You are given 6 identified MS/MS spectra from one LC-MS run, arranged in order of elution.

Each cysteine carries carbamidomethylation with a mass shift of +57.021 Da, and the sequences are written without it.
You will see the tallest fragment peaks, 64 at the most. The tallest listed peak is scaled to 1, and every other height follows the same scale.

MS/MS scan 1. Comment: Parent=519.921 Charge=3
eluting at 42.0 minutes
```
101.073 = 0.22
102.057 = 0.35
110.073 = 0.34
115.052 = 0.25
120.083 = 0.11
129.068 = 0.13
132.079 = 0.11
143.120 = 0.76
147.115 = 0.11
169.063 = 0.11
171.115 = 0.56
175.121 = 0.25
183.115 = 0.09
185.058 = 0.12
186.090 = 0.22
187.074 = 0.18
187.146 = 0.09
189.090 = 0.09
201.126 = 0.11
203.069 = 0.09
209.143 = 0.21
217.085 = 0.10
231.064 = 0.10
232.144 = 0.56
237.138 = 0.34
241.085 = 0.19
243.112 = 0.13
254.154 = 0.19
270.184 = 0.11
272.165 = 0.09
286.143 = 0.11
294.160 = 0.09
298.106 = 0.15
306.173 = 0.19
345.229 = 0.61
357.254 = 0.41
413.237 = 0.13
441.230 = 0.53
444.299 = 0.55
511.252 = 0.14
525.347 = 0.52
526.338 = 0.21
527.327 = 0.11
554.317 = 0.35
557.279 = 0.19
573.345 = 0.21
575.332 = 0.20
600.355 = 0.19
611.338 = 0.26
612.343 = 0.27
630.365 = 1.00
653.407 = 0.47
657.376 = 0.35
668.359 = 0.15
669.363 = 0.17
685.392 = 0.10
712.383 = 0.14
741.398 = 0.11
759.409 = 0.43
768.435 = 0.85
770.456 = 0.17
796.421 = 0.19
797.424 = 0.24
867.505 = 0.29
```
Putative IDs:
1. DDTLSWQHTDAIR, probability 90%
Modified residues: none | Elemental formula: C66H100N20O24 | Share of listed intensity explained: 7% | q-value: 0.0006 | Taxon: Carnobacterium maltaromaticum | Order not shown by the fragments: T3-L4, S5-Q7, H8-I12
Annotation:
- imm. H, 110.073
- y1, 175.121
- a2, 203.069
- b2, 231.064
- y9++, 557.279
- y6, 712.383

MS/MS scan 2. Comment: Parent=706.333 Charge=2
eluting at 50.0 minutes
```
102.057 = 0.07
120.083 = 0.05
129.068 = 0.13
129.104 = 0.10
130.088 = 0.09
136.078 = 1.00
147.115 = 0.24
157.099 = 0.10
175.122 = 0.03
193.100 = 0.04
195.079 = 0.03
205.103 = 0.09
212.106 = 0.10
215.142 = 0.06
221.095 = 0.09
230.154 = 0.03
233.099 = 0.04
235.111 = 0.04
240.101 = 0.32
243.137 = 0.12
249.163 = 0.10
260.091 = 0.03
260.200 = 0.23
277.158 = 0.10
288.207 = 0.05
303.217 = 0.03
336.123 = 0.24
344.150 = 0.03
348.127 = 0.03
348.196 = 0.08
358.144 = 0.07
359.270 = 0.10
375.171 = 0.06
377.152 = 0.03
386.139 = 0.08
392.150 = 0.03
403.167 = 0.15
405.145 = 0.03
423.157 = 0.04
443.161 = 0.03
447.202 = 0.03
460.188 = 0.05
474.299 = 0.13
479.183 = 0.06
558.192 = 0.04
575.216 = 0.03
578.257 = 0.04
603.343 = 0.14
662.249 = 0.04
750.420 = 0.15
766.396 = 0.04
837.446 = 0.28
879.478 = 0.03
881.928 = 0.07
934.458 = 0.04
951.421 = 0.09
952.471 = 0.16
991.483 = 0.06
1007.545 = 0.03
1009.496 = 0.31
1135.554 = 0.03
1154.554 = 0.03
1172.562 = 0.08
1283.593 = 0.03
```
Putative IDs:
1. (-17.03)-QQYDAFSDDVLK, probability 99%
Modified residues: cyclisation to pyroglutamate on the N-terminus | Elemental formula: C63H90N14O23 | Share of listed intensity explained: 51% | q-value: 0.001 | Taxon: Leuconostoc gasicomitatum | Order not shown by the fragments: Q1-Q2, D4-D8
Annotation:
- imm. F, 120.083
- y1-H2O, 129.104
- y1-NH3, 130.088
- imm. Y, 136.078
- y1, 147.115
- a2, 212.106
- internal FS, 235.111
- b2, 240.101
- y2, 260.200
- y3, 359.270
- a3, 375.171
- b3-NH3, 386.139
- b3, 403.167
- y4, 474.299
- y9-H2O, 991.483
- y9, 1009.496
- y10-H2O, 1154.554
- y10, 1172.562
- y11-NH3, 1283.593

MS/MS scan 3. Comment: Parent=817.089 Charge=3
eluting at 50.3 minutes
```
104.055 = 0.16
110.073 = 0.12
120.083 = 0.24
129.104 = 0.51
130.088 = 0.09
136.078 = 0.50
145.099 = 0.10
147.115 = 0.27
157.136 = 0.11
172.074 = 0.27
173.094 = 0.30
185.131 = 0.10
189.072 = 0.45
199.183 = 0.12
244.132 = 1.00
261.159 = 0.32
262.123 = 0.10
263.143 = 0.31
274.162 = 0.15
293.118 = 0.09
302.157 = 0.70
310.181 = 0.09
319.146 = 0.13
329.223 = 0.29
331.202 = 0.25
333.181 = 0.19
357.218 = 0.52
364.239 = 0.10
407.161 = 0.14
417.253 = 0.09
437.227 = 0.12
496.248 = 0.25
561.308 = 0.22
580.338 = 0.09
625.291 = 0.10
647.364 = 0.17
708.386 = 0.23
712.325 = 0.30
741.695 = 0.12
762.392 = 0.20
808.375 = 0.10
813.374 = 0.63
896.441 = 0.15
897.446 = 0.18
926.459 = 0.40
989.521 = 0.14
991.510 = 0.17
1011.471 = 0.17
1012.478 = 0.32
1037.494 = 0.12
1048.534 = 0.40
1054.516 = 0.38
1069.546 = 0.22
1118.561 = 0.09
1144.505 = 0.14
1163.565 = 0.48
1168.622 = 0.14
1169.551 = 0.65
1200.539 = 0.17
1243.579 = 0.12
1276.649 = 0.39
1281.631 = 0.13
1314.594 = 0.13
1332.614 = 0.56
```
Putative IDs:
1. LLHEFGSVEGVYENIDGMKPSK, probability 90%
Modified residues: none | Elemental formula: C109H169N27O35S | Share of listed intensity explained: 23% | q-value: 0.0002 | Taxon: Carnobacterium maltaromaticum | Order not shown by the fragments: E4-G10, N14-I15, G17-K19, P20-S21
Annotation:
- imm. M, 104.055
- imm. H, 110.073
- imm. F, 120.083
- y1-H2O, 129.104
- y1-NH3, 130.088
- imm. Y, 136.078
- y1, 147.115
- a2, 199.183
- y3, 331.202
- b3, 364.239
- y6, 647.364
- y20+++, 741.695
- y7, 762.392
- y17-H2O++, 896.441
- y9, 989.521
- b10, 1069.546
- y10, 1118.561
- b11, 1168.622
- y11, 1281.631
Looks chimeric with: MGIYDQLTSEYGEK (2+), giving b2 189.072, b3 302.157, y3 333.181, y4 496.248, y5 625.291, y6 712.325, y7 813.374, y8 926.459, y9 1054.516, y10 1169.551, y11 1332.614

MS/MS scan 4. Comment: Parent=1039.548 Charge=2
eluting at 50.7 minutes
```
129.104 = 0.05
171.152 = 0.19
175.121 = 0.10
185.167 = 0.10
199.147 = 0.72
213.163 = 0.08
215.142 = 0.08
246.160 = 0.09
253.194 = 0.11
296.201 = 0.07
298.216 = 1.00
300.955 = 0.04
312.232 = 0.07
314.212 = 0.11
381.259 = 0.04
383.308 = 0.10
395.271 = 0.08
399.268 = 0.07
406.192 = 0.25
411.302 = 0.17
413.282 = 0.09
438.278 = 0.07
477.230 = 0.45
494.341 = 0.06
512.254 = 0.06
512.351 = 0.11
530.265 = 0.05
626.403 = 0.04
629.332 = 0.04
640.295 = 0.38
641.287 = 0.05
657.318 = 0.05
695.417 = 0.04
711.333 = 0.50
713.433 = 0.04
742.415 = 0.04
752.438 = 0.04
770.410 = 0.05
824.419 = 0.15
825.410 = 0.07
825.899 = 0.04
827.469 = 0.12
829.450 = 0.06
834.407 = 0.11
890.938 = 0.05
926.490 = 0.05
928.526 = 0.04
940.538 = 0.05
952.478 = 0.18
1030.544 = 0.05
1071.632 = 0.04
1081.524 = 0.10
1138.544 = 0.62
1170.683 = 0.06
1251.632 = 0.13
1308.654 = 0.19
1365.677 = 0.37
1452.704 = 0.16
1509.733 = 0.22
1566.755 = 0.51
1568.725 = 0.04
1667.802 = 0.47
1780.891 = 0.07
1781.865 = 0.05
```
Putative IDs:
1. VVVITGGSGGLGEQIAYACAR, probability 90%
Modified residues: only the fixed ones | Elemental formula: C89H148N26O29S | Share of listed intensity explained: 86% | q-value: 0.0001 | Taxon: Carnobacterium maltaromaticum | Order not shown by the fragments: none
Annotation:
- a2, 171.152
- y1, 175.121
- internal VI-CO, 185.167
- b2, 199.147
- internal VI, 213.163
- internal IT, 215.142
- y2, 246.160
- internal VIT-H2O, 296.201
- b3, 298.216
- internal VVI, 312.232
- internal VIT, 314.212
- a4, 383.308
- y3, 406.192
- b4, 411.302
- internal VVIT, 413.282
- y4, 477.230
- b5-H2O, 494.341
- b5, 512.351
- y5, 640.295
- b8-H2O, 695.417
- y6, 711.333
- b8, 713.433
- b9-H2O, 752.438
- y7, 824.419
- y17-NH3++, 825.899
- b10, 827.469
- y17++, 834.407
- y8, 952.478
- precursor-H2O++, 1030.544
- y9, 1081.524
- y10, 1138.544
- y11, 1251.632
- y12, 1308.654
- y13, 1365.677
- y14, 1452.704
- y15, 1509.733
- y16, 1566.755
- y17, 1667.802
- y18, 1780.891

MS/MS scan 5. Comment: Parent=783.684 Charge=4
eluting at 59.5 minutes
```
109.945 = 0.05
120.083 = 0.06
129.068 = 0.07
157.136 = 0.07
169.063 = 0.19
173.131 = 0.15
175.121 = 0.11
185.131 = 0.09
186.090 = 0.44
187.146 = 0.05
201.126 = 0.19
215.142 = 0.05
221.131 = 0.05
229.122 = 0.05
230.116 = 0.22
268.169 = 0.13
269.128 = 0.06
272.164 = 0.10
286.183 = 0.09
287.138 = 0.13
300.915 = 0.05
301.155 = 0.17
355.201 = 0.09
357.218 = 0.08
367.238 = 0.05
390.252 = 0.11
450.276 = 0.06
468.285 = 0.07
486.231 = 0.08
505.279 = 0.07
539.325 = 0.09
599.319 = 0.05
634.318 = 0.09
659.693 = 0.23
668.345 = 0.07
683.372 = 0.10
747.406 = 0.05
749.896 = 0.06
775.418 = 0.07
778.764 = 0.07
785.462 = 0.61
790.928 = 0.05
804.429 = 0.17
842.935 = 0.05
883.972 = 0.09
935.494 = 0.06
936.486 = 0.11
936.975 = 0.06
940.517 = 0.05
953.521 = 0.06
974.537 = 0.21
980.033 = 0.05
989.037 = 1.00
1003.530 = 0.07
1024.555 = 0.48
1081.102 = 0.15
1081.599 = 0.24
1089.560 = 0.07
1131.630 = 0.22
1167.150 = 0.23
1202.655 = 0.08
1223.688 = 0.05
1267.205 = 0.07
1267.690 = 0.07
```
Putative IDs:
1. GQTQALSIATLAPLGEHQIIDGLGLEDSKR, probability 99%
Modified residues: none | Elemental formula: C135H227N39O46 | Share of listed intensity explained: 77% | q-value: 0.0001 | Taxon: Carnobacterium maltaromaticum | Order not shown by the fragments: G1-Q2, Q4-A5, G15-E16, H17-I19, G22-L23, S28-K29
Annotation:
- internal AL-CO, 157.136
- b2-NH3, 169.063
- internal LS-CO, 173.131
- y1, 175.121
- internal AL, 185.131
- b2, 186.090
- internal TL-CO, 187.146
- internal LS, 201.126
- internal TL, 215.142
- internal ID, 229.122
- internal QT, 230.116
- internal PLG, 268.169
- b3-H2O, 269.128
- internal ALS, 272.164
- b3, 287.138
- internal TQA, 301.155
- internal ATLA, 357.218
- y3, 390.252
- b5, 486.231
- y4, 505.279
- b6, 599.319
- y5, 634.318
- y18+++, 659.693
- b7-H2O, 668.345
- y19+++, 683.372
- y6, 747.406
- y14++, 790.928
- y7, 804.429
- y16++, 883.972
- y17++, 940.517
- b10-H2O, 953.521
- y9, 974.537
- y18-H2O++, 980.033
- y18++, 989.037
- y19++, 1024.555
- y20++, 1081.102
- y20++ isotope, 1081.599
- y10, 1089.560
- y21++, 1131.630
- y22++, 1167.150
- y11, 1202.655
- y23++, 1223.688
- y24++, 1267.205

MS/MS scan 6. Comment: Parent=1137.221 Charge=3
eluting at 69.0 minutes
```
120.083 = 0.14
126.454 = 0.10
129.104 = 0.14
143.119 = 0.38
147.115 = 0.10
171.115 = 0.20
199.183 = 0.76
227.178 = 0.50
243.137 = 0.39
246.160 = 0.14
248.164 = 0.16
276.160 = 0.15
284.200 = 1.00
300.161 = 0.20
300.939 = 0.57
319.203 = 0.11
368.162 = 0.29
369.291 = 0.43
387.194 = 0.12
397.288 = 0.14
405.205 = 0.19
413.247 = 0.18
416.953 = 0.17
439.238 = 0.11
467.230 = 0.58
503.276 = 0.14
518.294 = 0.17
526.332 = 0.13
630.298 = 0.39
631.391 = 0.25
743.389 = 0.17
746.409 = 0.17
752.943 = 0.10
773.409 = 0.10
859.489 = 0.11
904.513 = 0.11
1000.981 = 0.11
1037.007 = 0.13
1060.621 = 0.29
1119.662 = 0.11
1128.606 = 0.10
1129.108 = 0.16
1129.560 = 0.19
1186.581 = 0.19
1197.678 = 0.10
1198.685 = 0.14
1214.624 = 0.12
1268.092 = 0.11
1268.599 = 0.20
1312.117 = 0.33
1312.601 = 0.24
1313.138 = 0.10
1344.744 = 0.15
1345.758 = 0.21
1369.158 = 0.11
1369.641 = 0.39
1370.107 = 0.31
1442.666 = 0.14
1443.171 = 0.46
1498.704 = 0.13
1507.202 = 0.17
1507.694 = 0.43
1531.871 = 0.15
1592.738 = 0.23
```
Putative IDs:
1. LLGIEFDSYNGEAFYNDKMDEVLDLLEEK, probability 90%
Modified residues: none | Elemental formula: C153H229N33O53S | Share of listed intensity explained: 45% | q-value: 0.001 | Taxon: Carnobacterium maltaromaticum | Order not shown by the fragments: F6-S8, G11-A13, F14-V22, D24-L25
Annotation:
- imm. F, 120.083
- y1-H2O, 129.104
- y1, 147.115
- a2, 199.183
- b2, 227.178
- y2, 276.160
- b3, 284.200
- internal GIE, 300.161
- a4, 369.291
- y3-H2O, 387.194
- b4, 397.288
- y3, 405.205
- internal LGIE, 413.247
- y4, 518.294
- b5, 526.332
- y6, 746.409
- y7, 859.489
- y16++, 1000.981
- y19++, 1129.560
- y20++, 1186.581
- y21++, 1268.092
- y21++ isotope, 1268.599
- y24++, 1442.666
- y24++ isotope, 1443.171
- y25++, 1507.202
- y25++ isotope, 1507.694

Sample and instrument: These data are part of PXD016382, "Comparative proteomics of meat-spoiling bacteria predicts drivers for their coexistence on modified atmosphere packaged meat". Sample details: material: bacterial cells; medium: meat simulation medium; time: exponential growth phase. Proteolysis was carried out with trypsin. Fragmentation was carried out by HCD, with Q Exactive HF-X as the instrument.